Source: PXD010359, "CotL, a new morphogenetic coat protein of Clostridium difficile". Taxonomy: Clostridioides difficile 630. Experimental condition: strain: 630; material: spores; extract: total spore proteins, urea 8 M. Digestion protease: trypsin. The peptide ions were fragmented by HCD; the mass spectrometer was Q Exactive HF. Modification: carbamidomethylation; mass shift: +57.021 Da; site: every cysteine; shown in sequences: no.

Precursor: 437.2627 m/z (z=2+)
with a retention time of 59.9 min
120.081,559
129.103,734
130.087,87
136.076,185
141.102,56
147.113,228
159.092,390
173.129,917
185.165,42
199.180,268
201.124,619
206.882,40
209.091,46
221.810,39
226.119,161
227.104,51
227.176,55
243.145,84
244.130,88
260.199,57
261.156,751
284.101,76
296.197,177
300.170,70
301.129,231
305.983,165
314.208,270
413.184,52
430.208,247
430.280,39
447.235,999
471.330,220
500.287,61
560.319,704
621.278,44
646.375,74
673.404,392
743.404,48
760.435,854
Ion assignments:
mz,ion
147.113,y1
261.156,y2
447.235,y3
560.319,y4
673.404,y5
760.435,y6
201.124,b2
314.208,b3
129.103,y1-H2O
130.087,y1-NH3
243.145,y2-H2O
244.130,y2-NH3
430.208,y3-NH3
743.404,y6-NH3
296.197,b3-H2O
173.129,a2
199.180,internal II-CO
227.176,internal II
300.170,internal IW
301.129,internal WN
500.287,internal SIIW
159.092,W immonium
Best match: ISIIWNK
Reliability: firm
Chemical formula: C42H68N10O10
Precursor error: -1.3 ppm
Backbone bonds with an ion: 6 of 6
Measured neutral mass: 872.511 Da
Order taken from the database: none